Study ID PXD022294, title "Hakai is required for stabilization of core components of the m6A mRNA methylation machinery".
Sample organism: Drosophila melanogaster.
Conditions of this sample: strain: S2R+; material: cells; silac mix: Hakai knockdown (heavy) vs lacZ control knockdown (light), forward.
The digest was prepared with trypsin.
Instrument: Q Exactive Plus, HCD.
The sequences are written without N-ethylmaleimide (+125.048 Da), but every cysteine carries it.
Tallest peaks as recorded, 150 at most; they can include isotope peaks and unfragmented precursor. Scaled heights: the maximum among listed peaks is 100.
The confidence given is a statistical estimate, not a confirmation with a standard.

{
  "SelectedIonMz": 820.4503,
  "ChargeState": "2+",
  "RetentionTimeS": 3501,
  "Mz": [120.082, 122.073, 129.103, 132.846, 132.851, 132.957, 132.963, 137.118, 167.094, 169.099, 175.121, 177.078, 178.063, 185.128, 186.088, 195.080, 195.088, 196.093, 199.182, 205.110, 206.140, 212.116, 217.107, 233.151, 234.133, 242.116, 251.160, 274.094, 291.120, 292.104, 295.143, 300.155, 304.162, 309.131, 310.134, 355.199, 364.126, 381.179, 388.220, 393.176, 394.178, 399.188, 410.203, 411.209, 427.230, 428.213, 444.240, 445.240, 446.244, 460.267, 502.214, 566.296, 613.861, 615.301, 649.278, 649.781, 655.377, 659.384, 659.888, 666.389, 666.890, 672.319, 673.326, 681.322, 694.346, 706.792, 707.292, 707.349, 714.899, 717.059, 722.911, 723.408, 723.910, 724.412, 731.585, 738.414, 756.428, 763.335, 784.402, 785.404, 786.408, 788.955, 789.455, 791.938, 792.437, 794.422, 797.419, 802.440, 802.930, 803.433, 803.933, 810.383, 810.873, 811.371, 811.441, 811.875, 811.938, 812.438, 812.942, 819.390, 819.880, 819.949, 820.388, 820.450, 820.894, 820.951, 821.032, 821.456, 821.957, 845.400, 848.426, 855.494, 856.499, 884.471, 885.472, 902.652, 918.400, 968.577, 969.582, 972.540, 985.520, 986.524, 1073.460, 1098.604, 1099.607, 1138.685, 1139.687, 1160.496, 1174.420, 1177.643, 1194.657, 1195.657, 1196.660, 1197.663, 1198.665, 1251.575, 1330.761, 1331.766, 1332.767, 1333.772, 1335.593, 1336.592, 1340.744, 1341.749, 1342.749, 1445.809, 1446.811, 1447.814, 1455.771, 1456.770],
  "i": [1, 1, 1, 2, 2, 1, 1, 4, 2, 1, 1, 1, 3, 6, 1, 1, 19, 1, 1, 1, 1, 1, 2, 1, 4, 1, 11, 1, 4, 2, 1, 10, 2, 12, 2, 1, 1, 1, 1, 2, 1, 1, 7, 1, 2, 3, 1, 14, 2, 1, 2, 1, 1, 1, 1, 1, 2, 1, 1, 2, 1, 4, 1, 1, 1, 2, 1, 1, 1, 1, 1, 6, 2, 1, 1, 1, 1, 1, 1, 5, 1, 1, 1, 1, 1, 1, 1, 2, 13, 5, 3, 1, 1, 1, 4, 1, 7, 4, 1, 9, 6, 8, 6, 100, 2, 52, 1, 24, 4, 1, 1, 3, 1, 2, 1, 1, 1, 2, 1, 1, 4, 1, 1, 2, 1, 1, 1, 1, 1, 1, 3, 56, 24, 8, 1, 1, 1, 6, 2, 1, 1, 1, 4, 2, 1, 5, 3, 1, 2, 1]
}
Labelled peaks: 185.128: y1; 300.155: y2; 502.214: y4; 615.301: y5; 672.319: y6; 785.404: y7; 884.471: y8; 985.520: y9; 1098.604: y10; 1195.657: y11; 1331.766: y12; 666.389: y12++; 1445.809: y13; 723.408: y13++; 791.938: y14++; 195.088: b2; 309.131: b3; 445.240: b4; 655.377: b6; 756.428: b7; 855.494: b8; 968.577: b9; 1138.685: b11; 1340.744: b13; 1455.771: b14; 1177.643: y11-H2O; 714.899: y13-NH3++; 177.078: b2-H2O; 291.120: b3-H2O; 292.104: b3-NH3; 427.230: b4-H2O; 428.213: b4-NH3; 738.414: b7-H2O; 167.094: a2; 811.441: p-H2O++; 811.938: p-NH3++; 820.450: p++; 251.160: int NK[+8.0142]; 388.220: int HNK[+8.0142]; 196.093: b2 isotope; 310.134: b3 isotope; 446.244: b4 isotope; 666.890: y12++ isotope; 673.326: y6 isotope; 723.910: y13++ isotope; 724.412: y13++ 2nd isotope; 786.408: y7 isotope; 792.437: y14++ isotope; 812.438: p-NH3++ isotope; 812.942: p-NH3++ 2nd isotope; 820.951: p++ isotope; 821.456: p++ 2nd isotope; 821.957: p++ 3rd isotope; 856.499: b8 isotope; 885.472: y8 isotope; 969.582: b9 isotope; 986.524: y9 isotope; 1099.607: y10 isotope; 1139.687: b11 isotope; 1196.660: y11 isotope; 1197.663: y11 2nd isotope; 1198.665: y11 3rd isotope; 1332.767: y12 isotope; 1333.772: y12 2nd isotope; 1341.749: b13 isotope; 1342.749: b13 2nd isotope; 1446.811: y13 isotope; 1447.814: y13 2nd isotope; 1456.770: b14 isotope
Best candidate: GHNK[+8.0142]PITVLGLSDDR[+10.0083] - 0.99
Mods: a heavy SILAC label on K4 and a heavy SILAC label on R15
Molecular formula: C57[13C]12H116N16[15N]6O23
Intensity explained: 78%
Cleavages seen: 13 of 14
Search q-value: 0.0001